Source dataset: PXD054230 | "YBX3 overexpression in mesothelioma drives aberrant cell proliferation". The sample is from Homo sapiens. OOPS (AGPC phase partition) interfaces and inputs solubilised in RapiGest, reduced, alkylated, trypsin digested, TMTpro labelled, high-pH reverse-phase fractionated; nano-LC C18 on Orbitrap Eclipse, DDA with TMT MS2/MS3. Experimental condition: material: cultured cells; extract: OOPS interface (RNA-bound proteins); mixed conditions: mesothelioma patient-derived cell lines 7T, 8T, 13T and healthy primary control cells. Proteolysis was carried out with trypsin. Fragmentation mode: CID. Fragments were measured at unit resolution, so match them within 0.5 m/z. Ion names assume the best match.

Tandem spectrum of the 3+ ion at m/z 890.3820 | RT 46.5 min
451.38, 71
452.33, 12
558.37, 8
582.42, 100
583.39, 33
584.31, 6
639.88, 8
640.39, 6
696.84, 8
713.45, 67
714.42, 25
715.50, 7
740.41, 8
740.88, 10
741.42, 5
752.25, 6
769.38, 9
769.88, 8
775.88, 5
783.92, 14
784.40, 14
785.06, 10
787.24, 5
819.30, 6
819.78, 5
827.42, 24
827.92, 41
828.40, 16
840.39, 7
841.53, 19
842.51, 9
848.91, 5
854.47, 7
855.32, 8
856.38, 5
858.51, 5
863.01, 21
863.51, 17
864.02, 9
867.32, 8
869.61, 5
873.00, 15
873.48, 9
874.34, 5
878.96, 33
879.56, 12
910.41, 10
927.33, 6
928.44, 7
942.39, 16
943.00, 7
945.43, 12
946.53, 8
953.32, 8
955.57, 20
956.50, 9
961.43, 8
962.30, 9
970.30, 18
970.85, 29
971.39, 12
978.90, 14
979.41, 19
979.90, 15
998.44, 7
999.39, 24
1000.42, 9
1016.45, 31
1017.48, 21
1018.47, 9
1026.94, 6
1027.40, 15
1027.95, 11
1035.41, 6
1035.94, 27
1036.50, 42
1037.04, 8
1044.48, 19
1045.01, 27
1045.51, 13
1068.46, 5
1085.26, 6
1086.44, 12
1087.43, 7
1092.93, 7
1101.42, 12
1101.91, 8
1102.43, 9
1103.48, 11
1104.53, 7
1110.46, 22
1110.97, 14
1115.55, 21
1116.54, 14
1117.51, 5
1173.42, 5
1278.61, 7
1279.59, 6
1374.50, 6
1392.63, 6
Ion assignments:
451.38: y1
582.42: y2
713.45: y3
841.53: y4
955.57: y5
1115.55: y6
558.37: y6++
1278.61: y7
1392.63: y8
740.41: y9++
783.92: y10++
827.42: y11++
863.01: y12++
787.24: b7
945.43: b9
1016.45: b10
1103.48: b11
978.90: b18++
1044.48: b19++
927.33: b9-H2O
928.44: b9-NH3
998.44: b10-H2O
848.91: b16-H2O++
452.33: y1 M+1
583.39: y2 M+1
714.42: y3 M+1
842.51: y4 M+1
946.53: b9 M+1
956.50: y5 M+1
1017.48: b10 M+1
1104.53: b11 M+1
1116.54: y6 M+1
1279.59: y7 M+1
First choice: QHMDSSTSAASSSNYC[+57.0215]NQMMK[+304.2071] (firm, 99%)
Mods: carbamidomethylation on C16 and a TMTpro tag on K21
Formula: C99[13C]7H170N30[15N]2O40S4
Intensity explained: 45%
Bonds covered: 13 of 20
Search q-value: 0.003
Protein: Ribonuclease pancreatic (RNASE1, P61823)
Location: 37-57
Organism: Bos taurus